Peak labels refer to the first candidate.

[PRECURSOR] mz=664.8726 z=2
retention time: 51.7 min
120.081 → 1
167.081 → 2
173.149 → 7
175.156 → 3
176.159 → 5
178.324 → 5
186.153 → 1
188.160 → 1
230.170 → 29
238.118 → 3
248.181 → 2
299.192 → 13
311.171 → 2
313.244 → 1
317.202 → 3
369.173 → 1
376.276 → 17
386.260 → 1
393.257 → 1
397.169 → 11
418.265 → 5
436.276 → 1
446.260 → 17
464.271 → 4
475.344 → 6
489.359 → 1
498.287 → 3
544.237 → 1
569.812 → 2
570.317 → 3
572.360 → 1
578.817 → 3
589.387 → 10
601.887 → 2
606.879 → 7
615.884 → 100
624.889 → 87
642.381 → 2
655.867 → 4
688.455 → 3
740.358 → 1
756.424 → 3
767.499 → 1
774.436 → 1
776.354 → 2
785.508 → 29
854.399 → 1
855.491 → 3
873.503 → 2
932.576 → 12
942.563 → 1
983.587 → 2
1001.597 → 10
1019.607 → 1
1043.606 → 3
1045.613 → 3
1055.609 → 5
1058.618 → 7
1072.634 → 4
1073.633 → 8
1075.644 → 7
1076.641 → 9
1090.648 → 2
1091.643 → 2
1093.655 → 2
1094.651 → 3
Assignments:
y1	376.276
y2	475.344
y3	589.387
y4	688.455
y5	785.508
y5++	393.257
y6	932.576
b1	397.169
b2	544.237
b4	740.358
b5	854.399
y3-NH3	572.360
b2-H3PO4	446.260
b4-H3PO4	642.381
b5-H3PO4	756.424
b6-H3PO4	855.491
a1	369.173
precursor-H3PO4++	615.884
precursor-H2O++	655.867
internal PVN	311.171
imm. F	120.081
intact tag	230.170
Peptide call: (tmt)-S(ph)FPVNVK(tmt) (very strong, 99%)
Modifications: a TMT 6/10/11-plex tag on the N-terminus, phosphorylation on S1 and a TMT 6/10/11-plex tag on K7; Molecular formula: C53[13C]8H100N11[15N]2O17P; Bond coverage: 6 of 6; Source protein: Titin (Ttn, A2ASS6); Location: 25497-25503; Neutral mass: 1327.731 Da; Order not shown by the fragments: none

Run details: Taxon: Mus musculus. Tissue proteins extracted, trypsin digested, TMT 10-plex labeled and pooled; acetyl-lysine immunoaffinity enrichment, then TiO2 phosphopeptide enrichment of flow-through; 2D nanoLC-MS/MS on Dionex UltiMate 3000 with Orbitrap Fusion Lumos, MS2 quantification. Sample details: strain: C57BL/6J; material: quadriceps muscle; extract: TiO2 phosphopeptide enrichment (acetyl-lysine flow-through); sex: male; mixed groups: young, aged, aged + Corylin, pooled reference. The digestion used trypsin. Instrument of acquisition: Orbitrap Fusion Lumos.